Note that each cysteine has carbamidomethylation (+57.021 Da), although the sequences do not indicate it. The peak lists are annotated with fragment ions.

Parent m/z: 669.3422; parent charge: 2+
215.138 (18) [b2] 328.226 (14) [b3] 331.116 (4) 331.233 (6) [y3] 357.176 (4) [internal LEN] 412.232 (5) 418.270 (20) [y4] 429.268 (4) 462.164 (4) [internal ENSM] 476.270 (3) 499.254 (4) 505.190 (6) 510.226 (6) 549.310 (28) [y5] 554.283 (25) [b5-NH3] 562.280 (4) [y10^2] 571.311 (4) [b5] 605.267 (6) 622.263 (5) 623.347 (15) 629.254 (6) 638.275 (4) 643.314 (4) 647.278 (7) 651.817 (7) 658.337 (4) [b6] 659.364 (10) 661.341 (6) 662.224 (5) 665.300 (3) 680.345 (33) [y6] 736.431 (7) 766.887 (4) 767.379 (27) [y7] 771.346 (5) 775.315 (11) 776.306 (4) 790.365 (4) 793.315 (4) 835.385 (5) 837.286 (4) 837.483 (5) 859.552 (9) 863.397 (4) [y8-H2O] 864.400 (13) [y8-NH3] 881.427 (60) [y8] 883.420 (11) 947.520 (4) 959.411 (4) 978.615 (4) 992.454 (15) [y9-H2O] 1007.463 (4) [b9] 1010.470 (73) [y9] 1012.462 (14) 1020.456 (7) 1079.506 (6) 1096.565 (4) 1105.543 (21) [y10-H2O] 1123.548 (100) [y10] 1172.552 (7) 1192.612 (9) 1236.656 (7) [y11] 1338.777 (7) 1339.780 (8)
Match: TLLENSMMSLAK 99%
Elemental formula: C56H100N14O19S2
Theoretical neutral mass: 1336.6731 Da
Error: -2.4 ppm
Backbone bonds with an ion: 9 of 11
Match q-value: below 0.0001
Order not fixed by the main ion series: L10-K12

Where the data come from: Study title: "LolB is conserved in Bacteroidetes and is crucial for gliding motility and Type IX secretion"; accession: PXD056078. Taxon: Flavobacterium johnsoniae. Protein cleavage by trypsin. Acquisition was done on timsTOF Pro.